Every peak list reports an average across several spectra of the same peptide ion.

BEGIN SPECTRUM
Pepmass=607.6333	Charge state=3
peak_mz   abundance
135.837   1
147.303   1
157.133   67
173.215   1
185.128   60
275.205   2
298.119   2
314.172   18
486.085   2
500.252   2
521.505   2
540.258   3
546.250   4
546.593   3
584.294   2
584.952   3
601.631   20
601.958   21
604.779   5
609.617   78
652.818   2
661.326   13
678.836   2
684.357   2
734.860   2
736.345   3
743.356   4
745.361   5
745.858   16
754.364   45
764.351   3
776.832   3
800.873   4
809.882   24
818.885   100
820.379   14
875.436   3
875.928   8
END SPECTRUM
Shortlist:
1. ALEWLADIW(ox)WDDK(ox)K - low, 45%
2. ALEWLADIWW(ox)DDK(ox)K - low, 45%
Labelled peaks (best match): 157.133 a2 | 185.128 b2 | 314.172 b3 | 500.252 b4 | 601.631 parent-H2O(3+) | 601.958 parent-NH3(3+) | 604.779 y9(2+) | 652.818 y10-NH3(2+) | 661.326 y10(2+) | 745.361 y11-H2O(2+) | 745.858 y11-NH3(2+) | 754.364 y11(2+) | 809.882 y12-H2O(2+) | 818.885 y12(2+) | 875.436 y13(2+)

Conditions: Tandem mass spectra were obtained by HCD.